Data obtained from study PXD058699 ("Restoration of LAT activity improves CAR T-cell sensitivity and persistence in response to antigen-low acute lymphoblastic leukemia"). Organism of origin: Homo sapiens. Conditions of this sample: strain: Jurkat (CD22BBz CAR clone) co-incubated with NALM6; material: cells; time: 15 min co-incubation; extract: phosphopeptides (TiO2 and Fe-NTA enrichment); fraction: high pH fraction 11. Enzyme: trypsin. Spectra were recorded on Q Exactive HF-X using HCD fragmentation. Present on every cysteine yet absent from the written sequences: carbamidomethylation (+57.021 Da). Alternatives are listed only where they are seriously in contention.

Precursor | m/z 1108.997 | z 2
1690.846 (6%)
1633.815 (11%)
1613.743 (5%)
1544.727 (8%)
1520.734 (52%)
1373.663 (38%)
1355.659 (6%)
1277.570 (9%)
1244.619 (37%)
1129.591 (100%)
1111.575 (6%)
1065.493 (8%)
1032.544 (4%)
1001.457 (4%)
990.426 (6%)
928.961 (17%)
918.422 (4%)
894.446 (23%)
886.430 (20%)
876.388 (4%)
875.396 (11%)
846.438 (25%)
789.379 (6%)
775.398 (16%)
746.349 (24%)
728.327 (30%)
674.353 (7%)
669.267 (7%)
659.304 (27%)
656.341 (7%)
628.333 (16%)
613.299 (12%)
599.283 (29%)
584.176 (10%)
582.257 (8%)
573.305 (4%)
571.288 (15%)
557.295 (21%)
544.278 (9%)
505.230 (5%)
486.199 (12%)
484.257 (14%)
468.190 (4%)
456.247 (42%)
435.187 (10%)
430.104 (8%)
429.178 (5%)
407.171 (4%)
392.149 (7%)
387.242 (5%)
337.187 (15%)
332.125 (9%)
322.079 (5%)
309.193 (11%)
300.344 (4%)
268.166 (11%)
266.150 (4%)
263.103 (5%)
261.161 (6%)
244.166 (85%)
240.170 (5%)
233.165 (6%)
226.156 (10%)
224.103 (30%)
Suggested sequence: DFS[+79.9663]PGLFEDPSVAFATPDPK
Confidence in the match: 99%
PTMs: phosphorylation on S3
Formula: C99H142N21O35P
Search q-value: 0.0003
Protein: Retinoic acid-induced protein 1 (RAI1, Q7Z5J4)
Location: 681-700
Species: Homo sapiens
Precursor neutral mass: 2215.979 Da
Fragment matches:
ion	m/z
y2	244.166
y4	456.247
y5	557.295
y6	628.333
y7	775.398
y8	846.438
y10	1032.544
y11	1129.591
y12	1244.619
y13	1373.663
y14	1520.734
y15	1633.815
y16	1690.846
y17^2	894.446
b2	263.103
b3	430.104
b5	584.176
y2-H2O	226.156
y11-H2O	1111.575
y13-H2O	1355.659
y18-H3PO4^2	928.961
b3-H3PO4	332.125
b4-H3PO4	429.178
b5-H3PO4	486.199
b6-H3PO4	599.283
b7-H3PO4	746.349
b8-H3PO4	875.396
b9-H3PO4	990.426
internal-LF-CO	233.165
internal-LF	261.161
internal-PGL	268.166
internal-S[+79.9663]PG	322.079
internal-FED	392.149
internal-LFED	505.230
internal-PGLFE	544.278
internal-PSVAFA	573.305
internal-PGLFED	659.304